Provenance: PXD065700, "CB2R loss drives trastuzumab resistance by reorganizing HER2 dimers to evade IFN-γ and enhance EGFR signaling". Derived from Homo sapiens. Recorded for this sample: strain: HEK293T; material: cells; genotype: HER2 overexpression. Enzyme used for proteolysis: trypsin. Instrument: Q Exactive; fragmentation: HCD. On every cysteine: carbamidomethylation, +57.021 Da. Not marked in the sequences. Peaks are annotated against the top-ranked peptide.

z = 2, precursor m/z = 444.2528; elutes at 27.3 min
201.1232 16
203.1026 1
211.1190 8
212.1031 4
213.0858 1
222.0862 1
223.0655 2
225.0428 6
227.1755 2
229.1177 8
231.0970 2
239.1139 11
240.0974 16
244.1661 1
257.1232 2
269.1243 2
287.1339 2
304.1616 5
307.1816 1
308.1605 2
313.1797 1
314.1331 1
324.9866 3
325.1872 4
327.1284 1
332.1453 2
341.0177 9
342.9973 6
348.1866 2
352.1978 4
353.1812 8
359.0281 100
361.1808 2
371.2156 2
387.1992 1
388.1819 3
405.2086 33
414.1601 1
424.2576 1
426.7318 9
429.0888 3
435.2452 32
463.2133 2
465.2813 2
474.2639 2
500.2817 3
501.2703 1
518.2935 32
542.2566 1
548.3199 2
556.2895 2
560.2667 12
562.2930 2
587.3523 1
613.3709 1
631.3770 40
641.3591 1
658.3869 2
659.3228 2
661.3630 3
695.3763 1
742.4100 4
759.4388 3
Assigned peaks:
| m/z | ion |
|---|---|
| 304.1616 | y2 |
| 405.2086 | y3 |
| 518.2935 | y4 |
| 631.3770 | y5 |
| 759.4388 | y6 |
| 257.1232 | b2 |
| 287.1339 | y2-17 |
| 387.1992 | y3-18 |
| 388.1819 | y3-17 |
| 500.2817 | y4-18 |
| 501.2703 | y4-17 |
| 613.3709 | y5-18 |
| 742.4100 | y6-17 |
| 371.2156 | y6-18(2+) |
| 239.1139 | b2-18 |
| 240.0974 | b2-17 |
| 352.1978 | b3-18 |
| 353.1812 | b3-17 |
| 465.2813 | b4-18 |
| 695.3763 | b6-18 |
| 435.2452 | p-18(2+) |
| 203.1026 | int. TE-28 |
| 213.0858 | int. TE-18 |
| 227.1755 | int. LL |
| 231.0970 | int. TE |
Candidate peptides:
  QQLLTER (prob. 99%)
PTMs: none; Molecular formula: C37H66N12O13; Theoretical neutral mass: 886.4872 Da; Precursor mass error: +4.3 ppm; Matched intensity: 48%; Backbone bonds with an ion: 5 of 6; Taxon: Homo sapiens; Order not shown by the fragments: E6-R7